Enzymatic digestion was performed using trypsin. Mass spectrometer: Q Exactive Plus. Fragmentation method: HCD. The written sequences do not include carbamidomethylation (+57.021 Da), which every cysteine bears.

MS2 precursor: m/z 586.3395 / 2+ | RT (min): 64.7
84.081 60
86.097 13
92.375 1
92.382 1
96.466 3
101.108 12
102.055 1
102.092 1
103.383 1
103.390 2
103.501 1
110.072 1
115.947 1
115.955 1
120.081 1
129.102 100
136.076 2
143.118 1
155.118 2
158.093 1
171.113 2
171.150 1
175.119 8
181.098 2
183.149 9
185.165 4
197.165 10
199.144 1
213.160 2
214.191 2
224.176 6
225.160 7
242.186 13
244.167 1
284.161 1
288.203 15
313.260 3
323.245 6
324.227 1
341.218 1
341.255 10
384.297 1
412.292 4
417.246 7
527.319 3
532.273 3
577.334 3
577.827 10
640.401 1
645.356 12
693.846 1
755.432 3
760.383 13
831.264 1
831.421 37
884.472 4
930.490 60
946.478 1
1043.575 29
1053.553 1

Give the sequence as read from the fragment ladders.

Given a precursor m/z of 586.3395 and a charge of 2+, the neutral mass equals 1170.664 Da.

y-ion ladder, read starting at the C-terminus, from H2O plus a proton (19.018):
y1 175.119: +156.101 = R
y2 288.203: +113.084 = L/I
y3 417.246: +129.043 = E
y4 532.273: +115.027 = D
y5 645.356: +113.083 = L/I
y6 760.383: +115.027 = D
y7 831.421: +71.038 = A
y8 930.490: +99.069 = V
y9 1043.575: +113.085 = L/I
From the last y ion to the whole peptide (MH+): 128.10 = K

Start at 1.007 (a proton) and follow the b series from the N-terminus:
b2 242.186: +241.179 = maybe K + L/I; order not shown
b3 341.255: +99.069 = V
b4 412.292: +71.037 = A
b5 527.319: +115.027 = D
b6 640.401: +113.082 = L/I
b7 755.432: +115.031 = D
b8 884.472: +129.040 = E
From the end of the b ladder to the whole peptide (MH+, less water): 269.19 = maybe L/I + R; order not shown

The peptide that matches is KLVADLDELR, with a calculated mass of 1170.661 Da. The mass differences alone cannot distinguish L from I.

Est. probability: 99%
What each peak is: [(84.081, "immonium K-17"), (86.097, "immonium L/I"), (101.108, "a1"), (102.055, "immonium E"), (143.118, "internal-VA-28"), (158.093, "y1-17"), (171.113, "internal-VA"), (175.119, "y1"), (185.165, "internal-LV-28"), (213.160, "internal-LV"), (214.191, "a2"), (224.176, "b2-18"), (225.160, "b2-17"), (242.186, "b2"), (288.203, "y2"), (313.260, "a3"), (323.245, "b3-18"), (324.227, "b3-17"), (341.255, "b3"), (384.297, "a4"), (412.292, "b4"), (417.246, "y3"), (527.319, "b5"), (532.273, "y4"), (577.334, "precursor-18^2+"), (577.827, "precursor-17^2+"), (640.401, "b6"), (645.356, "y5"), (755.432, "b7"), (760.383, "y6"), (831.421, "y7"), (884.472, "b8"), (930.490, "y8"), (1043.575, "y9")]